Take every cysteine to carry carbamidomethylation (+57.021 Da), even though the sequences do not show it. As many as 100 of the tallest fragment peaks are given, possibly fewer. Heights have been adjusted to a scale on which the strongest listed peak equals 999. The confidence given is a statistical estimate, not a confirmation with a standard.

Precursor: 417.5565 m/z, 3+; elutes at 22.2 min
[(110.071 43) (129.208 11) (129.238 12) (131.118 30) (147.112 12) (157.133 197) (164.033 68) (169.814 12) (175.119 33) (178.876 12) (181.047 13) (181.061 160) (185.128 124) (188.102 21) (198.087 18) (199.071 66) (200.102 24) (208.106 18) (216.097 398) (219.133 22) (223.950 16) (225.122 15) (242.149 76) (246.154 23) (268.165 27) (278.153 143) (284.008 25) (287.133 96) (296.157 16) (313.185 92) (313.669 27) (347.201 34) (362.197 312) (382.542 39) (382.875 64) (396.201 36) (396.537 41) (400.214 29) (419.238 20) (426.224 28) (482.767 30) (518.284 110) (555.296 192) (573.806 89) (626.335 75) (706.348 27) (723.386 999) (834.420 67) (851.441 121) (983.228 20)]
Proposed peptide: SQAIQPAHATAR
Probability correct: 99%
Modified residues: none | Formula: C52H87N19O17 | Calculated mass: 1249.6527 Da | Mass error: -4.0 ppm | Share of listed intensity explained: 84% | Backbone bonds with an ion: 9 of 11 | From protein: Acetyl-coenzyme A thioesterase (ACOT12, Q8WYK0) | Organism: Homo sapiens | Precursor neutral mass: 1249.648 Da | Stretches of unproven order: S1-Q2, H8-A9
Annotated peaks: 175.12 -> y1 +R; 246.15 -> y2 +A; 347.20 -> y3 +T; 555.30 -> y5 +HA; 278.15 -> y5++; 626.34 -> y6 +A; 313.67 -> y6++; 723.39 -> y7 +P; 362.20 -> y7++; 851.44 -> y8 +Q; 426.22 -> y8++; 482.77 -> y9++ +I; 518.28 -> y10++ +A; 216.10 -> b2 +SQ; 287.13 -> b3 +A; 400.21 -> b4 +I; 706.35 -> y7-NH3; 834.42 -> y8-NH3; 573.81 -> y11-NH3++; 198.09 -> b2-H2O; 199.07 -> b2-NH3; 188.10 -> a2; 157.13 -> int(AI-CO); 185.13 -> int(AI); 200.10 -> int(QA); 242.15 -> int(IQ); 313.19 -> int(QAI); 110.07 -> imm H

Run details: Derived from Homo sapiens. The technique used to fragment the peptides was HCD.